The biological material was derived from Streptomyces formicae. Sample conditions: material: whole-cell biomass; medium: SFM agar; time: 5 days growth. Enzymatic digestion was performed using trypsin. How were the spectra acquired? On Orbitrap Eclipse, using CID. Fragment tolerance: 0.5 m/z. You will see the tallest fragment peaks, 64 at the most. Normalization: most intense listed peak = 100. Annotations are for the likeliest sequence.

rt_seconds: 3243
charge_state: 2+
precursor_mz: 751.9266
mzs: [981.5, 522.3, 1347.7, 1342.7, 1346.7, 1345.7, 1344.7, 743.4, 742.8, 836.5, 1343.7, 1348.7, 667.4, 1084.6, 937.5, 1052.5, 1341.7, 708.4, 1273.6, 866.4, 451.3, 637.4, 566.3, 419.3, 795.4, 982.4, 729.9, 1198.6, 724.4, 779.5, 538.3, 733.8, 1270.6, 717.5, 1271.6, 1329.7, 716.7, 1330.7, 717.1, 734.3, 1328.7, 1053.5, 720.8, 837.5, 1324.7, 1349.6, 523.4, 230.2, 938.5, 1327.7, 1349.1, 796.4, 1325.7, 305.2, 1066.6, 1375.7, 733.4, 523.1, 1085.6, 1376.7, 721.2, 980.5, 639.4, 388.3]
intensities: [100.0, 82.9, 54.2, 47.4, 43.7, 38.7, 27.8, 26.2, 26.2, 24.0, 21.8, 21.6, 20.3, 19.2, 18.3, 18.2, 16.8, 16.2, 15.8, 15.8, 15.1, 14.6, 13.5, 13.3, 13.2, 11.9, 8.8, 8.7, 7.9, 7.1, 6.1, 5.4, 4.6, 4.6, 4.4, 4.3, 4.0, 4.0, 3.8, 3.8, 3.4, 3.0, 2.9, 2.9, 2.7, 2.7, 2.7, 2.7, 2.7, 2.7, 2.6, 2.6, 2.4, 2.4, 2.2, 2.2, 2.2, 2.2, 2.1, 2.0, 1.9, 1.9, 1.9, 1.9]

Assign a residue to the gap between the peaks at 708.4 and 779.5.
Taking the difference yields 71.1, in agreement with alanine (A), residue mass 71.0.

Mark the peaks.
451.3 → y1 +K(+304.21)
522.3 → y2 +A
637.4 → y3 +D
708.4 → y4 +A
779.5 → y5 +A
836.5 → y6 +G
937.5 → y7 +T
1084.6 → y8 +F
419.3 → b1 +(+304.21)-N
566.3 → b2 +F
667.4 → b3 +T
724.4 → b4 +G
795.4 → b5 +A
866.4 → b6 +A
981.5 → b7 +D
1052.5 → b8 +A
1066.6 → y8-H2O
538.3 → a2
639.4 → a3
742.8 → parent-H2O(2+)
796.4 → b5 iso1
837.5 → y6 iso1
938.5 → y7 iso1
982.4 → b7 iso1
1053.5 → b8 iso1
1085.6 → y8 iso1

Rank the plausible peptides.
(+304.21)-NFTGAADAK(+304.21) - 99%

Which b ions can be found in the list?
b1, b2, b3, b4, b5, b6, b7 and b8.